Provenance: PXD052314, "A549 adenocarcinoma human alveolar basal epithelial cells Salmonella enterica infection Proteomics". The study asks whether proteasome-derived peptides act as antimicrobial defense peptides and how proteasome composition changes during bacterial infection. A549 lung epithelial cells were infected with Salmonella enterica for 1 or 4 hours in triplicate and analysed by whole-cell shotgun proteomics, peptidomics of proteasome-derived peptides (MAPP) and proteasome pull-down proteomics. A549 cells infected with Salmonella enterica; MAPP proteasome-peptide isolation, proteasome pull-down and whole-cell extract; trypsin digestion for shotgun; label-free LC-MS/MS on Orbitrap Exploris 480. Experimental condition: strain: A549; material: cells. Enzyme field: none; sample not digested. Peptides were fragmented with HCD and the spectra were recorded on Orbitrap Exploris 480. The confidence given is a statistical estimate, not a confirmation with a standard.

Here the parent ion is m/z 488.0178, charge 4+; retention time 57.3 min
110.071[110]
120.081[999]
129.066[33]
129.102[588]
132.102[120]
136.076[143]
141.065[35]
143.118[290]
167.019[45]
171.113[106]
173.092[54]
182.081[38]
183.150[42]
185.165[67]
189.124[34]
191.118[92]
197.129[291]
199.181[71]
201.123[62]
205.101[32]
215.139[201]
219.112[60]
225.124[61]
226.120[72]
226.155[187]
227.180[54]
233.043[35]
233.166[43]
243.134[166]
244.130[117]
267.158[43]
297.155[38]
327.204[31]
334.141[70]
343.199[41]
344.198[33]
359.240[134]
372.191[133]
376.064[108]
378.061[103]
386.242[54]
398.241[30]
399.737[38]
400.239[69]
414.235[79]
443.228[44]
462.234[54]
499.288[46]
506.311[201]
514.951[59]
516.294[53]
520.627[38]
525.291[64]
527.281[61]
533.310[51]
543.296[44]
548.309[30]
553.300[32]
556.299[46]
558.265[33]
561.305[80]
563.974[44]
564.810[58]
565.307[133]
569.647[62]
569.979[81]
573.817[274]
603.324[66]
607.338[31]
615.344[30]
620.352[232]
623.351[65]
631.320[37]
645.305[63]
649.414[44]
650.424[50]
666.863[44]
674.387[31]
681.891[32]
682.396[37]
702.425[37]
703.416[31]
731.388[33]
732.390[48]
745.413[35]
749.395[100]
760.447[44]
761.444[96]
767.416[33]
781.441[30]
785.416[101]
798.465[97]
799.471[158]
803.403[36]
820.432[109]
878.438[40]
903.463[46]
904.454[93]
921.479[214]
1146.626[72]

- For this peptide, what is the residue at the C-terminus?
  It is leucine or isoleucine (L/I).

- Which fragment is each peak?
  [(120.081, "imm. F"), (132.102, "y1"), (173.092, "int(TA)"), (191.118, "int(FA-CO)"), (197.129, "int(VP)"), (215.139, "a2"), (219.112, "int(FA)"), (225.124, "b2-H2O"), (226.155, "int(PK)"), (243.134, "b2"), (244.130, "int(DK)"), (327.204, "int(PKT)"), (334.141, "int(FAD)"), (343.199, "int(DKV)"), (359.240, "y3"), (372.191, "b3-H2O"), (398.241, "int(PKTA)"), (414.235, "int(ADKV)"), (443.228, "b4-H2O"), (462.234, "int(FADK)"), (506.311, "y4"), (520.627, "y14³⁺"), (525.291, "y9²⁺"), (527.281, "int(PKTAE)"), (564.810, "y10-H2O²⁺"), (569.647, "y15³⁺"), (569.979, "y15³⁺ iso1"), (573.817, "y10²⁺"), (603.324, "y5-NH3"), (607.338, "y16³⁺"), (620.352, "y5"), (623.351, "y11²⁺"), (731.388, "y6-H2O"), (749.395, "y6"), (785.416, "b7-H2O"), (803.403, "y7-NH3"), (820.432, "y7"), (903.463, "y8-H2O"), (904.454, "y8-NH3"), (921.479, "y8"), (1146.626, "y10")]

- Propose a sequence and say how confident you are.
  ELFADKVPKTAENFRAL
Est. probability: 99%